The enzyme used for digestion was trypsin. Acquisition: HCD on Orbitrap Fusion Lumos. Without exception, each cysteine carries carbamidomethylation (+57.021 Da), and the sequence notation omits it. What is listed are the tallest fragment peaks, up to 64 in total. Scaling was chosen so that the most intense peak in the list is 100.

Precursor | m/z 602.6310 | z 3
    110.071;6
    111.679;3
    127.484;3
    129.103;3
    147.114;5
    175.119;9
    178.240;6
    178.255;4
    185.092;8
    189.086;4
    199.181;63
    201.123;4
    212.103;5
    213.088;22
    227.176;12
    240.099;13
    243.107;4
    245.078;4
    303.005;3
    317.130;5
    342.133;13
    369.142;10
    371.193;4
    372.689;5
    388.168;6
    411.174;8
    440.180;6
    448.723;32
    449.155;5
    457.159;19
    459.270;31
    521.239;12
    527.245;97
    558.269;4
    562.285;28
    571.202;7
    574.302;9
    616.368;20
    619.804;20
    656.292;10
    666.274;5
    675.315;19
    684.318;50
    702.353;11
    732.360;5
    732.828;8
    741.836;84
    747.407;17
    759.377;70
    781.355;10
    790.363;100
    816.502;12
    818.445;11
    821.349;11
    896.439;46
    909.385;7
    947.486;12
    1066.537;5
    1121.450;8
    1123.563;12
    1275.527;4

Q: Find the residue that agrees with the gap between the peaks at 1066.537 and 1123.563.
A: The gap equals 57.026 and corresponds to glycine (G), which has a residue mass of 57.021.

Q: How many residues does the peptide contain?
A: Peptide length = 17 residues.

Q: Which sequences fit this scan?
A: LIPDEDGGIHGQDGNIR
Posterior probability: 99%

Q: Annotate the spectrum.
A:
- 175.119: y1
- 459.270: y4
- 574.302: y5
- 702.353: y6
- 759.377: y7
- 896.439: y8
- 448.723: y8++
- 1066.537: y10
- 1123.563: y11
- 562.285: y11++
- 619.804: y12++
- 684.318: y13++
- 741.836: y14++
- 790.363: y15++
- 527.245: y15+++
- 227.176: b2
- 675.315: y13-H2O++
- 732.828: y14-H2O++
- 781.355: y15-H2O++
- 199.181: a2
- 185.092: int. PD-CO
- 213.088: int. PD
- 245.078: int. DE
- 342.133: int. PDE
- 457.159: int. PDED
- 571.202: int. PDEDGG
- 110.071: immonium H